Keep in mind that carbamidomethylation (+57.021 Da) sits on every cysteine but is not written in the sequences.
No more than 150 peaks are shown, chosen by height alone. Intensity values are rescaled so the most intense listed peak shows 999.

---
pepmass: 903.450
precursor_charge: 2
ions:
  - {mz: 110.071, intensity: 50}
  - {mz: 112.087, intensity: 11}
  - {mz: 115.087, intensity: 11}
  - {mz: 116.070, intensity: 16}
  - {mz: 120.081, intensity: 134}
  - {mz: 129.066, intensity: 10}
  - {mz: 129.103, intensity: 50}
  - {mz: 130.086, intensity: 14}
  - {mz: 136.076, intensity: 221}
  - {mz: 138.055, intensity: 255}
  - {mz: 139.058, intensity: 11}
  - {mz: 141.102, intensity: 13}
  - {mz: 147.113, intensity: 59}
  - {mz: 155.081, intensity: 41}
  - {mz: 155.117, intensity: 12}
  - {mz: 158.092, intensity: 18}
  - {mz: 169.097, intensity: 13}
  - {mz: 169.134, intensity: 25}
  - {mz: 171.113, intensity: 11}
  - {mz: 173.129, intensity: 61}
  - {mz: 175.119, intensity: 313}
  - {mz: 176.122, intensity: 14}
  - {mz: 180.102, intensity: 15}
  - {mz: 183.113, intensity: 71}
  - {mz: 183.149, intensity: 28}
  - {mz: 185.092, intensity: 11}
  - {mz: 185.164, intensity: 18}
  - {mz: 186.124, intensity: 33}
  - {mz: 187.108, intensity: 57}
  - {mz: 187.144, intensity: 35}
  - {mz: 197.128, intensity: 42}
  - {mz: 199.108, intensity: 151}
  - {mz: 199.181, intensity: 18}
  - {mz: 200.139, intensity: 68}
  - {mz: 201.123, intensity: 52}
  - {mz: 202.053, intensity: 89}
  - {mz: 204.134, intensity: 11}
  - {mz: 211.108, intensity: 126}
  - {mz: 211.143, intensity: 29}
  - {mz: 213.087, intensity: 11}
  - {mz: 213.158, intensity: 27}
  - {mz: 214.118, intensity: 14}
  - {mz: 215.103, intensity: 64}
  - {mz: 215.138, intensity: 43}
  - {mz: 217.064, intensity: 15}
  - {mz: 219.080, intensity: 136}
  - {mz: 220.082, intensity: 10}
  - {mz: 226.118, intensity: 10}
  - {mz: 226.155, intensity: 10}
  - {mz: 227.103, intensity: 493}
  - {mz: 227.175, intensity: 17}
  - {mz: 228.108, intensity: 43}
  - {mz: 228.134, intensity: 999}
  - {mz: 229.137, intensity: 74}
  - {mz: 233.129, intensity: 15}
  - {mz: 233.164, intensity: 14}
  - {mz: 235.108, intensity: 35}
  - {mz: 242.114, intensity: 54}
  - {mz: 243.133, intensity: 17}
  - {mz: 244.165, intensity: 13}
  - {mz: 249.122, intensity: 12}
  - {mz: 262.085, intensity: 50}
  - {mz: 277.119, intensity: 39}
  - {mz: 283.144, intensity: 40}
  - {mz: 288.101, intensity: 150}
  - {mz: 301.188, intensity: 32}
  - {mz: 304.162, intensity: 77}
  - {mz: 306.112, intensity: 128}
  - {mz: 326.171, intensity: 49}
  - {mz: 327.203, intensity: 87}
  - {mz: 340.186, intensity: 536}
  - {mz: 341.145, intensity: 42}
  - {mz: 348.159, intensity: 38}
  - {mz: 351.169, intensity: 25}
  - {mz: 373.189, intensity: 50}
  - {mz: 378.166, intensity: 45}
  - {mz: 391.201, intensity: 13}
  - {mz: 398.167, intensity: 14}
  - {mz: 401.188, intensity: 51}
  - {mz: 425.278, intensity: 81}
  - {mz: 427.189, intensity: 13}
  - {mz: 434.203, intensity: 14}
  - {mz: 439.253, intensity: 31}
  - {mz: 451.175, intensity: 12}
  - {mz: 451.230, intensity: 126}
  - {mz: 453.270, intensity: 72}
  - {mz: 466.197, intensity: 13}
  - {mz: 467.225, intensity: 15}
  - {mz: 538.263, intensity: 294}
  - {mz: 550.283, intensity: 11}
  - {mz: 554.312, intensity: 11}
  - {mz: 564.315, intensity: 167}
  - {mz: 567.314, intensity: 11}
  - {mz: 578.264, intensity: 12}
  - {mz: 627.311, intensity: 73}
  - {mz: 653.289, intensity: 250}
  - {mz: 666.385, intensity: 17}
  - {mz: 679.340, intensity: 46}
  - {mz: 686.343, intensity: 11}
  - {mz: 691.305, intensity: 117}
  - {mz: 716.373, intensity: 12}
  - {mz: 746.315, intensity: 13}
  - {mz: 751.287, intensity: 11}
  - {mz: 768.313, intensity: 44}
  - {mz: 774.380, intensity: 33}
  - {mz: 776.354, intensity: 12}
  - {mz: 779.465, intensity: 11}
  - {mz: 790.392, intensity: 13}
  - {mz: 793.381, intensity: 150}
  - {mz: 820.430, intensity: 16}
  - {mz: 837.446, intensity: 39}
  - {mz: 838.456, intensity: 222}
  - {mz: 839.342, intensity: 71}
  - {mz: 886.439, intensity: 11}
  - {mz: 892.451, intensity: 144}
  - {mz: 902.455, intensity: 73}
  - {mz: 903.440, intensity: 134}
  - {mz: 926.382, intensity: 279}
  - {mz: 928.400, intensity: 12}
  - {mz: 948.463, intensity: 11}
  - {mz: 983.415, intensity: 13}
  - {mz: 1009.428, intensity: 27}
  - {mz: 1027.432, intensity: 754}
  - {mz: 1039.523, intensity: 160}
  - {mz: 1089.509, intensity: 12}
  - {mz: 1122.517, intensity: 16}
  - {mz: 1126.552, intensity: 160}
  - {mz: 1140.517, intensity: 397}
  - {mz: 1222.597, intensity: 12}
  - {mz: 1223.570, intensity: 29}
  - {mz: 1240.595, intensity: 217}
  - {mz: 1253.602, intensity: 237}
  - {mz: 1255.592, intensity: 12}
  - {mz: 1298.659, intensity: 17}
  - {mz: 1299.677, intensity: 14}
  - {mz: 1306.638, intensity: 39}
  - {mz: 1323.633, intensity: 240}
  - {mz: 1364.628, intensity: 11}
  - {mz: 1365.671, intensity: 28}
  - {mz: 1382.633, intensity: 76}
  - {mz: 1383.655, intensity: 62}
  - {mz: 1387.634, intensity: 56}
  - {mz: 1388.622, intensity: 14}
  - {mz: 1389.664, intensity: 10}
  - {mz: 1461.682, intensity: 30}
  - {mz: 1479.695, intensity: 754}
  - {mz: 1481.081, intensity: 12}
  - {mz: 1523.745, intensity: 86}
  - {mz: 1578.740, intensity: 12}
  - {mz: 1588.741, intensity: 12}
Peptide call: LNVPELITSADDAYER (0.99)
Mods: none
Elemental formula: C78H124N20O29
Monoisotopic mass: 1804.8843 Da
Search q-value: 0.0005
Measured neutral mass: 1804.885 Da
Labelled peaks: 175.119 [y1]; 304.162 [y2]; 467.225 [y3]; 538.263 [y4]; 653.289 [y5]; 768.313 [y6]; 926.382 [y8]; 1027.432 [y9]; 1140.517 [y10]; 1253.602 [y11]; 1382.633 [y12]; 1479.695 [y13]; 228.134 [b2]; 327.203 [b3]; 666.385 [b6]; 779.465 [b7]; 158.092 [y1-NH3]; 751.287 [y6-NH3]; 1009.428 [y9-H2O]; 1122.517 [y10-H2O]; 1364.628 [y12-H2O]; 1461.682 [y13-H2O]; 211.108 [b2-NH3]; 200.139 [a2]; 169.134 [internal VP-CO]; 186.124 [internal NV-CO]; 187.144 [internal IT-CO]; 197.128 [internal VP]; 199.108 [internal PE-CO]; 199.181 [internal LI-CO]; 214.118 [internal NV]; 215.138 [internal IT]; 227.103 [internal PE]; 227.175 [internal LI]; 235.108 [internal AY]; 243.133 [internal EL]; 326.171 [internal VPE]; 340.186 [internal PEL]; 439.253 [internal VPEL]; 453.270 [internal PELI]; 112.087 [Imm-R-NH3]; 136.076 [Imm-Y]; 176.122 [y1 13C]; 228.108 [internal PE 13C]; 229.137 [b2 13C]

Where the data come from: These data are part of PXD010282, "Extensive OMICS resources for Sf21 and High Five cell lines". Species listed for the study: Spodoptera frugiperda and Trichoplusia ni. Experimental condition: strain: Sf21; material: cells; extract: tryptic peptides, high pH reversed-phase prefractionated; method: MaxQuant Andromeda peak list, HCD FTMS. Proteins were proteolysed with trypsin. Where isotope peaks gave a fragment's charge, it was converted to its singly charged m/z.